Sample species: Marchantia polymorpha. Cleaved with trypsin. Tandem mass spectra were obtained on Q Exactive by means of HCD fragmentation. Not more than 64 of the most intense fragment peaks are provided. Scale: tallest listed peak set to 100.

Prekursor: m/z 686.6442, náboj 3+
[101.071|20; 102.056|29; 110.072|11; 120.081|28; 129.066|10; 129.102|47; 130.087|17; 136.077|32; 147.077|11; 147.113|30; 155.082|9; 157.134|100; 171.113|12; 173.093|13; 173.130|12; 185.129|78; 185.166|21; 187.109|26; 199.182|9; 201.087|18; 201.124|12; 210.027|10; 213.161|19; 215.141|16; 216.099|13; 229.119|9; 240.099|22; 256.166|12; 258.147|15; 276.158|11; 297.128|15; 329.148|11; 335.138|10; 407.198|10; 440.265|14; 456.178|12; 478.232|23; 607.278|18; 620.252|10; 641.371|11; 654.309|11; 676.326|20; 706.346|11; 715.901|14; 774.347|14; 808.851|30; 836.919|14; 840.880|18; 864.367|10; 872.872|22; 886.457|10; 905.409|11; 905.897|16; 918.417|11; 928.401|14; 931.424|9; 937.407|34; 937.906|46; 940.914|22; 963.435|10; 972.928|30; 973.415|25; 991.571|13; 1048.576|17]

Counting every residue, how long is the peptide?
Its length is 17 residues.

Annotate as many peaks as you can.
immonium Q 101.071 | immonium E 102.056 | y1-H2O 129.102 | y1-NH3 130.087 | immonium Y 136.077 | y1 147.113 | a2 157.134 | b2 185.129 | y2-H2O 258.147 | y2 276.158 | int(AEQ) 329.148 | y3 407.198 | y4 478.232 | y5 607.278 | y6 706.346 | y13++ 808.851 | y14-CH4SO++ 840.880 | y14-NH3++ 864.367 | y14++ 872.872 | y15-CH4SO++ 905.409 | y15-H2O++ 928.401 | y15++ 937.407 | y15++ M+1 937.906 | y16++ 972.928

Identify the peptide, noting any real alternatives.
LAEQAERYDEM(ox)VEAMEK
ID confidence: near certain

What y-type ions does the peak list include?
y1, y2, y3, y4, y5, y6, y13, y14, y15 and y16.